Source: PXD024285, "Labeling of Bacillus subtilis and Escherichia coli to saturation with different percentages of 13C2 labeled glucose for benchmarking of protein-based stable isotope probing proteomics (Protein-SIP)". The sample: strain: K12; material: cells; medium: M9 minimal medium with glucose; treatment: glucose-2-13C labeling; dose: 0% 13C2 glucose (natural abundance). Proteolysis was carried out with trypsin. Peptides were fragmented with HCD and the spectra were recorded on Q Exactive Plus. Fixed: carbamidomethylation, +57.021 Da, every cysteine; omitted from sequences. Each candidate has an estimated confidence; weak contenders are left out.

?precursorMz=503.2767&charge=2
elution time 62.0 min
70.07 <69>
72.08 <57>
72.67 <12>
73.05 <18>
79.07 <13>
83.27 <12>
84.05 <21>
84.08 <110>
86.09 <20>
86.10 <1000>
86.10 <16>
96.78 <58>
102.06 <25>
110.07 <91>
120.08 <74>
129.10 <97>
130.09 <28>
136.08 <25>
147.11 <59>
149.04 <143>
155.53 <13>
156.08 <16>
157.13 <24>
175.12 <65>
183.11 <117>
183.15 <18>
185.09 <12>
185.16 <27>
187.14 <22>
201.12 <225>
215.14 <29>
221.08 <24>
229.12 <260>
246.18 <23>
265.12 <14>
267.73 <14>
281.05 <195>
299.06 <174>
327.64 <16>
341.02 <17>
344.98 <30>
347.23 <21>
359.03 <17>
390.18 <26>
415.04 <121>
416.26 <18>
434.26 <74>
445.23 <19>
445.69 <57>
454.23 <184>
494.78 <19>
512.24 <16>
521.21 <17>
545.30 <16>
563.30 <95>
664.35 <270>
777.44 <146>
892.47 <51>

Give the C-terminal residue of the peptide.
Lysine, symbol K.

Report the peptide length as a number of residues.
The peptide has 9 residues.

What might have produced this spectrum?
1. LDITESTVK	confident

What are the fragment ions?
immonium V: 72.08
immonium E-H2O: 84.05
immonium K-NH3: 84.08
immonium L/I: 86.10
immonium E: 102.06
y1-H2O: 129.10
y1-NH3: 130.09
y1: 147.11
internal IT-CO: 187.14
a2: 201.12
internal IT: 215.14
b2: 229.12
y2: 246.18
y3: 347.23
y4: 434.26
y5: 563.30
y6: 664.35
y7: 777.44
y8: 892.47

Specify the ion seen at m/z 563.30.
m/z 563.30 = y5; the last 5 residues (ESTVK), charge 1+.